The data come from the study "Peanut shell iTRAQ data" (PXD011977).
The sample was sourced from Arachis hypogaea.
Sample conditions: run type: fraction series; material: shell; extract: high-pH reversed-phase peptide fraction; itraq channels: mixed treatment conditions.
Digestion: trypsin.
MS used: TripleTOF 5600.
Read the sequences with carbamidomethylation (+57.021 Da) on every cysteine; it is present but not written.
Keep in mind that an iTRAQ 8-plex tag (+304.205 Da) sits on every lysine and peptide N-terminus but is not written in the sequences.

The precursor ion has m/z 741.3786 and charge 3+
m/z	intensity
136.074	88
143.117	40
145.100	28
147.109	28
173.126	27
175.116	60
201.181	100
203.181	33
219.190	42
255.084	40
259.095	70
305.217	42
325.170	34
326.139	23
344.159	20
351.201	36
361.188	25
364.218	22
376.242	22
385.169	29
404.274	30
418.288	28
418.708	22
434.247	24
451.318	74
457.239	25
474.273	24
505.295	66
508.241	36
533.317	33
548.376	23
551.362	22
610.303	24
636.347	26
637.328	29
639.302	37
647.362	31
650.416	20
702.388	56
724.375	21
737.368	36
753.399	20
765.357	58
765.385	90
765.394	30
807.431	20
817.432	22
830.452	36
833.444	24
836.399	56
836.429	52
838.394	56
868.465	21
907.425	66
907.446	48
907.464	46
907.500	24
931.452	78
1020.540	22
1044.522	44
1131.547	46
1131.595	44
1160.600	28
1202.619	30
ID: AEMEAALASLNDVELEGR (99%)
Modified residues: only the fixed ones
Calculated monoisotopic mass: 2221.1203 Da
Cleavages seen: 13 of 17
Residues whose order the peaks leave open: M3-E4, N11-D12, V13-E14, E16-G17
Fragment annotation: {"y1": 175.12, "cleaved tag": 305.22, "y3-NH3": 344.16, "y3": 361.19, "b1": 376.24, "y4-NH3": 457.24, "y4": 474.27, "b2": 505.30, "y6": 702.39, "b4": 765.39, "b5": 836.40, "b6": 907.45, "y8": 931.45, "b7": 1020.54, "y9": 1044.52, "y10": 1131.55, "b9-H2O": 1160.60, "y11": 1202.62}